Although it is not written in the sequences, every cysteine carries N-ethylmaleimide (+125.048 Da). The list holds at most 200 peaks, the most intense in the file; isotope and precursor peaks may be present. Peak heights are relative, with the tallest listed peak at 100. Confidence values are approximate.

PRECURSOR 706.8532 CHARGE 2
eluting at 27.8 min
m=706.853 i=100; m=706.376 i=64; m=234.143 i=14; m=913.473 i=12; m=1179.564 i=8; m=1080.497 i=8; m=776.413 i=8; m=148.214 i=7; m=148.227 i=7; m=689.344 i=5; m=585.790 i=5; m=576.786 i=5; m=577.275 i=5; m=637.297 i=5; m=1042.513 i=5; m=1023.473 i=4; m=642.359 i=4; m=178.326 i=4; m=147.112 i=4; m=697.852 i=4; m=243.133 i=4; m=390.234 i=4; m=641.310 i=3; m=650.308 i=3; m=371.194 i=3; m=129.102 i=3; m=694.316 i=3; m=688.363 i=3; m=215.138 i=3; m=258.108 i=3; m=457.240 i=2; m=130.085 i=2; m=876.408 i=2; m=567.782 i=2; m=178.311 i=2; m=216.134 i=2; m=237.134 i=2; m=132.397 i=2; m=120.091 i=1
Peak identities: 147.112 y1 +K | 234.143 y2 +S | 390.234 y4 +GV | 776.413 y8 | 913.473 y9 +H | 457.240 y9^2 | 1042.513 y10 +E | 585.790 y11^2 +Q | 650.308 y12^2 +E | 243.133 b2 +LE | 371.194 b3 +Q | 637.297 b5 +EH | 694.316 b6 +G | 1023.473 b9 +SLE | 1080.497 b10 +G | 1179.564 b11 +V | 129.102 y1-H2O | 130.085 y1-NH3 | 216.134 y2-H2O | 576.786 y11-H2O^2 | 577.275 y11-NH3^2 | 641.310 y12-H2O^2 | 215.138 a2 | 697.852 p-H2O^2 | 706.853 p^2 | 258.108 int(EQ)
Likeliest peptide: LEQEHGSLEGVSK
Confidence: 0.99
Mods: none; Molecular formula: C59H97N17O23; Calculated mass: 1411.6943 Da; Mass error: -1.8 ppm; Explained intensity: 68%; Backbone bonds with an ion: 10 of 12; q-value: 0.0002; Order taken from the database: S7-E9

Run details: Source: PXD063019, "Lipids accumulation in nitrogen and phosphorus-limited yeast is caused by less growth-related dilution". Organisms in this study: Yarrowia lipolytica and Rhodotorula toruloides. The protease here was trypsin. Peptide fragmentation: HCD.